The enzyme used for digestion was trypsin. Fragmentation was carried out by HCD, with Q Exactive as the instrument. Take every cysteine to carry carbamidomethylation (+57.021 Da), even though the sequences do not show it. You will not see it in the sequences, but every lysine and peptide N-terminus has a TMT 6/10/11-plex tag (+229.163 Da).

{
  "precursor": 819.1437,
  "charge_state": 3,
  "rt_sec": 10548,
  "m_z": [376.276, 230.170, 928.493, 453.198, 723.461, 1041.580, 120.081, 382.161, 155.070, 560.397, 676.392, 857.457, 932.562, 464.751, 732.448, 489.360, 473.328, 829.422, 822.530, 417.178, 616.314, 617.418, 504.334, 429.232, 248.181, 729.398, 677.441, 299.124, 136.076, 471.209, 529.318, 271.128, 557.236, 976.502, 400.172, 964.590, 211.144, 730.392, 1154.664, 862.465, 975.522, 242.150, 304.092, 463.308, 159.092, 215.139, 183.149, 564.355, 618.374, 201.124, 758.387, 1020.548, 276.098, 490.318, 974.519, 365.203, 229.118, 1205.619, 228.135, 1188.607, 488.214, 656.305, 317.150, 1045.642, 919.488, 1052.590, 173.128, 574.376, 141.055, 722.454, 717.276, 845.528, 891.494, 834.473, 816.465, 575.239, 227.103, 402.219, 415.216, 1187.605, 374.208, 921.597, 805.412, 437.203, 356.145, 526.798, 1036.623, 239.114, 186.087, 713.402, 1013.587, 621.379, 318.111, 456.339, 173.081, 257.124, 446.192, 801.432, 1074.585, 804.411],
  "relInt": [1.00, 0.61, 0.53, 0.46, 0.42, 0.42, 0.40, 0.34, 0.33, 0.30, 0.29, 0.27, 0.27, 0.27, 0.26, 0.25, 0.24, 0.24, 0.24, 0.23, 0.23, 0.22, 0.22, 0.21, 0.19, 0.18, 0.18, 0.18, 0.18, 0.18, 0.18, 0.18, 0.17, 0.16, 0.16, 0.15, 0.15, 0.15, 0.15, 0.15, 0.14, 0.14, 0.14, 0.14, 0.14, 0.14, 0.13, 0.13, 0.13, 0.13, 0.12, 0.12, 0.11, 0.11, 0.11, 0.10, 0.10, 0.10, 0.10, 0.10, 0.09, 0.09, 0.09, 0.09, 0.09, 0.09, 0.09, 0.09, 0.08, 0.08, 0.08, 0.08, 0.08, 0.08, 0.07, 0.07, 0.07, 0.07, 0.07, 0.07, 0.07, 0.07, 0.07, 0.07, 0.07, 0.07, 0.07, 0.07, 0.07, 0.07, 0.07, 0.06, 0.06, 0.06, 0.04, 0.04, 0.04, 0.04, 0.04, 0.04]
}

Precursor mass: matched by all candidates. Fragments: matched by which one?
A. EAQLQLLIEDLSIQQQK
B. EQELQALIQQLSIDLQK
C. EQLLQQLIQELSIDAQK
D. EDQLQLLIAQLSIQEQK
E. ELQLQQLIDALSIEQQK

B, sequence EQELQALIQQLSIDLQK. The b and y ions that match come to 3 for A, 13 for B, 2 for C, 2 for D and 2 for E.

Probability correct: 99%
Peak labels:
y1 376.276
y2 504.334
y3 617.418
y4 732.448
y5 845.528
y6 932.562
y7 1045.642
b3 616.314
b4 729.398
b5 857.457
b6 928.493
b7 1041.580
b8 1154.664
a7 1013.587
int LSID 429.232
whole tag 230.170